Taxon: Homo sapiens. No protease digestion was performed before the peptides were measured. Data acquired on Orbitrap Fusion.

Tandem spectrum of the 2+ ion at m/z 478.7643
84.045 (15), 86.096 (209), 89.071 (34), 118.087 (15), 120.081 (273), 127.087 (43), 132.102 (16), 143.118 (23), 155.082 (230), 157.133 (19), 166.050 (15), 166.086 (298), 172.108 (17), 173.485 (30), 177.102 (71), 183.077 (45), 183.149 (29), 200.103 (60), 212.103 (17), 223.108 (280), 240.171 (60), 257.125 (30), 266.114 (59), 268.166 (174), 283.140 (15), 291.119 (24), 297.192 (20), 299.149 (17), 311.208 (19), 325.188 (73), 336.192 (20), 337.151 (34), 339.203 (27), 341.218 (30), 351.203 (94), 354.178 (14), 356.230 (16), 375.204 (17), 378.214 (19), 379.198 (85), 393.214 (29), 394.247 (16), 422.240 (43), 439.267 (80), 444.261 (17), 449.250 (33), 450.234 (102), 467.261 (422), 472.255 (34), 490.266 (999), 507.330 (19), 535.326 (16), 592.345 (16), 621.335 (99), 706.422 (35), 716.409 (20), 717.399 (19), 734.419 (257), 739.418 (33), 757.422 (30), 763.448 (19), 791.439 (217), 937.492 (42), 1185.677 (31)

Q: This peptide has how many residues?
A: Peptide length = 10 residues.

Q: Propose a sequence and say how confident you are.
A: AQGPLPGLGF, very high

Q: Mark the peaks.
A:
* 84.045 = Imm-Q-NH3
* 86.096 = Imm-L/I
* 120.081 = Imm-F
* 127.087 = int(GP-CO)
* 155.082 = int(GP)
* 166.086 = y(1)
* 172.108 = a(2)
* 183.077 = b(2)-NH3
* 200.103 = b(2)
* 223.108 = y(2)
* 257.125 = b(3)
* 268.166 = int(GPL)
* 283.140 = int(QGP)
* 325.188 = int(PGLG)
* 336.192 = y(3)
* 337.151 = b(4)-NH3
* 354.178 = b(4)
* 375.204 = y(4)-H2O
* 393.214 = y(4)
* 439.267 = a(5)
* 449.250 = b(5)-H2O
* 450.234 = b(5)-NH3
* 467.261 = b(5)
* 490.266 = y(5)
* 535.326 = int(PLPGLG)
* 621.335 = b(7)
* 706.422 = a(8)
* 716.409 = b(8)-H2O
* 717.399 = b(8)-NH3
* 734.419 = b(8)
* 757.422 = y(8)
* 763.448 = a(9)
* 791.439 = b(9)

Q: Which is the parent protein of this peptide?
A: T-box transcription factor TBX3 (TBX3, O15119), residues 494 to 503.

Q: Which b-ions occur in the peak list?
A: b2, b3, b4, b5, b7, b8 and b9.

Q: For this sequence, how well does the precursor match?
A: The calculated m/z comes out at 478.7636, for an error of +1.4 ppm.

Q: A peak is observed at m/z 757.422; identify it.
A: What appears at m/z 757.422 is y(8), namely the last 8 residues (GPLPGLGF), charge 1+.